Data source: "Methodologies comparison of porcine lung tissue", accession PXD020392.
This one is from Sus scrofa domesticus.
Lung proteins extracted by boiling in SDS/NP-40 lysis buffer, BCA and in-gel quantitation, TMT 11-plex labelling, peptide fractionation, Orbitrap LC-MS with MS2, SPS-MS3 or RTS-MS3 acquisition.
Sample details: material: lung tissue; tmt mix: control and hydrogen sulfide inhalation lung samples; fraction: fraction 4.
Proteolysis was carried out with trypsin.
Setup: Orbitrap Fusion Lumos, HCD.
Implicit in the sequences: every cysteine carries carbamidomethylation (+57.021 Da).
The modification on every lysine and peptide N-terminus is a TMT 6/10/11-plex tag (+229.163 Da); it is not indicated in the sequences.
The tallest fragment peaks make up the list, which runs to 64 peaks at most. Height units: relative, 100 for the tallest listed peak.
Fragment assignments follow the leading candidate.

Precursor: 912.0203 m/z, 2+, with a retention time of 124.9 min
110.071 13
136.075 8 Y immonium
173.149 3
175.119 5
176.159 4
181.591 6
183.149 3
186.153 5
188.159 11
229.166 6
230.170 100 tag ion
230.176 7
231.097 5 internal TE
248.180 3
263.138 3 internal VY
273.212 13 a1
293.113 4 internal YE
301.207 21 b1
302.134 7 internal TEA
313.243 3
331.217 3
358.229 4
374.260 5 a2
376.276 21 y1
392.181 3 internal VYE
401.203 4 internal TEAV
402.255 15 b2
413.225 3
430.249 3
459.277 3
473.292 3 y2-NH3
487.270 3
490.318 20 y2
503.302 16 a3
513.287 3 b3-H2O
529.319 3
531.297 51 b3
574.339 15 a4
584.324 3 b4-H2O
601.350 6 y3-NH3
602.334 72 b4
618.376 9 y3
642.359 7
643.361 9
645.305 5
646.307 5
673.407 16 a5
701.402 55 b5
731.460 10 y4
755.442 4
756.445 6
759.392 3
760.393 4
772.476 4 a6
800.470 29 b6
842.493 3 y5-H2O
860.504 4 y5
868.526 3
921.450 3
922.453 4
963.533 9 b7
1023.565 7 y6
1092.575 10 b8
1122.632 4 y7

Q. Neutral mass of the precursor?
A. Neutral mass: 1822.026 Da; formula: (m/z − 1.00728) × 2.

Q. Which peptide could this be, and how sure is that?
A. ATEAVVYELQNK
Match confidence: 99%

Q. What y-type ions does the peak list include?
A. y1, y2, y3, y4, y5, y6 and y7.